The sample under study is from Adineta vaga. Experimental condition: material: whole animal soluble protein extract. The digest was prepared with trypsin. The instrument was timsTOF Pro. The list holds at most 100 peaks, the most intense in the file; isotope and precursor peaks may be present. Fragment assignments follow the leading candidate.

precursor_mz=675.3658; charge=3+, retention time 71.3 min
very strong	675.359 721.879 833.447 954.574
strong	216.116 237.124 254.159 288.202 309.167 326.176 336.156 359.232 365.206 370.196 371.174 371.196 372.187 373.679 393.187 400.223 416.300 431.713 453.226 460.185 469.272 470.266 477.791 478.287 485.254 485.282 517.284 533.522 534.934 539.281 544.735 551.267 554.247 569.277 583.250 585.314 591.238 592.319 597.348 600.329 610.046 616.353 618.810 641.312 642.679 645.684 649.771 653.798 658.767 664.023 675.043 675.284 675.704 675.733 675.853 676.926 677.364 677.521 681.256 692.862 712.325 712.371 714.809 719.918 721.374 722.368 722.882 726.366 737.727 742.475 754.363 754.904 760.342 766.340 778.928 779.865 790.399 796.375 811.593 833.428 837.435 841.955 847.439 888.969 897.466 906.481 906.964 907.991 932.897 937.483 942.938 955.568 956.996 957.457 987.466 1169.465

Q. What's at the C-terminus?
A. The residue is arginine (R).

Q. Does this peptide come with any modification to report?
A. Negative.

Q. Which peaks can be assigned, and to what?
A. 416.300: y3+ | 954.574: y8+ | 477.791: y8++ | 692.862: y11++ | 721.374: y12++ | 841.955: y14++ | 906.481: y15++ | 470.266: b4+ | 469.272: y8-NH3++ | 712.371: y12-H2O++ | 833.428: y14-NH3++ | 897.466: y15-H2O++ | 453.226: b4-NH3+

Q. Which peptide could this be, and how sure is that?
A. LVEQLGWDEPDINVLKR
Confidence: 99%

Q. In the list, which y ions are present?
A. y3, y8, y11, y12, y14 and y15.